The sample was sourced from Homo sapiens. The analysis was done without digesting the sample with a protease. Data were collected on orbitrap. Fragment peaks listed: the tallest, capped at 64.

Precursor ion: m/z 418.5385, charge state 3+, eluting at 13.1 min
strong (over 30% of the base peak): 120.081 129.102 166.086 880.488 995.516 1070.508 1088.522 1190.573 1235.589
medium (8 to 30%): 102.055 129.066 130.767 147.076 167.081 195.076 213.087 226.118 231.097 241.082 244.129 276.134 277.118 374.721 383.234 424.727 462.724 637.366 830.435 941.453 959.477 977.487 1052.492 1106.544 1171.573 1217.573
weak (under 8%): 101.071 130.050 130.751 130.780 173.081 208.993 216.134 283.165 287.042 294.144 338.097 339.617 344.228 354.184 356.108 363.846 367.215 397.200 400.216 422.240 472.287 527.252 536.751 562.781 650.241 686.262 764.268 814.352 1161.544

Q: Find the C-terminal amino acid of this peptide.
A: Phenylalanine, symbol F.

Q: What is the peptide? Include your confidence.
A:
#1 EEDDKSKKQF (99%)

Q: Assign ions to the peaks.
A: y1 at 166.086, y2 at 294.144, y3 at 422.240, y5 at 637.366, y6^2 at 383.234, y7 at 880.488, y8 at 995.516, y9^2 at 562.781, b9 at 1088.522, y2-H2O at 276.134, y2-NH3 at 277.118, y6-NH3^2 at 374.721, y9-H2O at 1106.544, b2-H2O at 241.082, b3-H2O at 356.108, b6-H2O at 686.262, b7-H2O at 814.352, b9-H2O at 1070.508, a1 at 102.055, a2 at 231.097, int(KS) at 216.134, int(DK) at 244.129, int(KSK) at 344.228, int(SKKQ) at 472.287, Imm-Q at 101.071, Imm-F at 120.081

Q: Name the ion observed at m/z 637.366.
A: The annotation at m/z 637.366 is y5, which stands for the last 5 residues (SKKQF), charge 1+.

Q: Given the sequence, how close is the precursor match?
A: m/z (calc) = 418.5385; error = +0.1 ppm.